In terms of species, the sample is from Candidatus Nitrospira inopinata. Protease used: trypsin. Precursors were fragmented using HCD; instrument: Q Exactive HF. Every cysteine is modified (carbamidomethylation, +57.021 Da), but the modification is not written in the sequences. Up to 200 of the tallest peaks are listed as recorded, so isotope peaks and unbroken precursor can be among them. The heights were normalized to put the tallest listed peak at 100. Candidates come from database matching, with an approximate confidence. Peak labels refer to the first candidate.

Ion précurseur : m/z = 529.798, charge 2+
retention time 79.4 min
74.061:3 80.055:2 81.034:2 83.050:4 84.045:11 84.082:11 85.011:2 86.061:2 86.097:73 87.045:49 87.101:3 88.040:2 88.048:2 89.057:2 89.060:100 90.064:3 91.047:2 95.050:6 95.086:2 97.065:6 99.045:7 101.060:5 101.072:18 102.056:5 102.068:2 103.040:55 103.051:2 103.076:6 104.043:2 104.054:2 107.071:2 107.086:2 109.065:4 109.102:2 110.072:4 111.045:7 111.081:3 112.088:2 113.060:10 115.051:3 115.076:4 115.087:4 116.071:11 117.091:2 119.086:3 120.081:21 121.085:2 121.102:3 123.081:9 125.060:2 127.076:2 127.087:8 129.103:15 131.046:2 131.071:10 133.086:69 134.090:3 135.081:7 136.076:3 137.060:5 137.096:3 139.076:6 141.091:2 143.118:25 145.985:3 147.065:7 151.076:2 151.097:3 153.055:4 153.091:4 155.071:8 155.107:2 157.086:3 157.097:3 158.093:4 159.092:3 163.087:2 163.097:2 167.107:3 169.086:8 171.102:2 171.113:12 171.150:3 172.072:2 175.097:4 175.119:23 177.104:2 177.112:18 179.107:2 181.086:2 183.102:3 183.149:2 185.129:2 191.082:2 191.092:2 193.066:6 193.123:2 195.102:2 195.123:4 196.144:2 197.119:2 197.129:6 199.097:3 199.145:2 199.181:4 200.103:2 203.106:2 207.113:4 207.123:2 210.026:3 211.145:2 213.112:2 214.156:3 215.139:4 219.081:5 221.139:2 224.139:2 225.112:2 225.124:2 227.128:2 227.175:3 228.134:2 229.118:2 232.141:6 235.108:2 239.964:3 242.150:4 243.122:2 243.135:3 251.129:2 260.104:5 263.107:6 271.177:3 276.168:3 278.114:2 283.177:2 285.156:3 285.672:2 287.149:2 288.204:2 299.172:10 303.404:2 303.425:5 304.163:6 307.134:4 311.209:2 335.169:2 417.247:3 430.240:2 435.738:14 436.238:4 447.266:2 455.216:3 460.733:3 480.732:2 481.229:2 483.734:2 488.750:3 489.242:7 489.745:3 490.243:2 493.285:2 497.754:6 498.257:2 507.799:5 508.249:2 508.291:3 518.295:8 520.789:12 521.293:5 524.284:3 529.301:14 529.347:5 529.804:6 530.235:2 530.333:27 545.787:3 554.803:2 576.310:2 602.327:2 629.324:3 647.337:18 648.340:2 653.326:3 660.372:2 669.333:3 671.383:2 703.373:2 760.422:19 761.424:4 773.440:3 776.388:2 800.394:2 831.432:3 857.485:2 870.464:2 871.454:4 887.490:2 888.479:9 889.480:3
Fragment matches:
175.119 → y1 +R
304.163 → y2 +E
417.247 → y3 +I
518.295 → y4 +T
647.337 → y5 +E
760.422 → y6 +I
888.479 → y7 +Q
171.113 → b2 +GI
299.172 → b3 +Q
158.093 → y1-NH3
629.324 → y5-H2O
870.464 → y7-H2O
871.454 → y7-NH3
435.738 → y7-H2O^2
143.118 → a2
271.177 → a3
520.789 → precursor-H2O^2
74.061 → immonium T
84.045 → immonium E-H2O
86.097 → immonium L/I
101.072 → immonium Q
102.056 → immonium E
112.088 → immonium R-NH3
87.101 → immonium L/I isotope
436.238 → y7-H2O^2 isotope
521.293 → precursor-H2O^2 isotope
648.340 → y5 isotope
761.424 → y6 isotope
889.480 → y7 isotope
Interpretation: GIQIETIER
Certainty: firm
Elemental formula: C45H79N13O16 | Calculated monoisotopic mass: 1057.5768 Da | Explained intensity: 25% | Bond coverage: 7 of 8 | Protein: phenylalanine--tRNA ligase (pheT, A0A0S4KR47) | Residues: 295-303 | Taxon: Candidatus Nitrospira | Measured neutral mass: 1057.581 Da